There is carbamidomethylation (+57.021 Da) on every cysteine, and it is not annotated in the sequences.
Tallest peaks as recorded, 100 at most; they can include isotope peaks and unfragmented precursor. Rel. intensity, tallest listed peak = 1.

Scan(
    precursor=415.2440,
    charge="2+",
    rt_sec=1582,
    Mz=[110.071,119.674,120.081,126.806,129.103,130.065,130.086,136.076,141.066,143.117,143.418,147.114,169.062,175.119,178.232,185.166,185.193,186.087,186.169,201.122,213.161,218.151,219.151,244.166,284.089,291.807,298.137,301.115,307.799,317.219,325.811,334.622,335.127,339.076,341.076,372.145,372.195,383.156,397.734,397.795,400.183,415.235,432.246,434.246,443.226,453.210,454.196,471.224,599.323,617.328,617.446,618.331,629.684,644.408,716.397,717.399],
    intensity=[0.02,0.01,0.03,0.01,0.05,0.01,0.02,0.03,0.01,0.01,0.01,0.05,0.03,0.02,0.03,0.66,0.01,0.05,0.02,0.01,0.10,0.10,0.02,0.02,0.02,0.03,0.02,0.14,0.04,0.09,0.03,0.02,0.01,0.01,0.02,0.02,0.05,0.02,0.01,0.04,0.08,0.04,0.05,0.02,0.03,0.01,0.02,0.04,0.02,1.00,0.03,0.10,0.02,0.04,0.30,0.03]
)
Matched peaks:
147.114,y1
218.151,y2
317.219,y3
432.246,y4
617.328,y6
716.397,y7
213.161,b2
129.103,y1-H2O
130.086,y1-NH3
201.122,y2-NH3
599.323,y6-H2O
185.166,a2
186.087,int(GQ)
301.115,int(GQD)
400.183,int(VGQD)
186.169,a2 iso1
618.331,y6 iso1
717.399,y7 iso1
Call: LVGQDVAK [high, 99%]
Mods: none
Elemental formula: C36H64N10O12
Calculated mass: 828.4705 Da
Precursor mass error: +3.5 ppm
Bonds covered: 6 of 7
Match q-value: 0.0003
Neutral mass: 828.473 Da

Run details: Proteolysis: trypsin. Fragmentation was carried out by HCD, with Orbitrap Fusion Lumos as the instrument.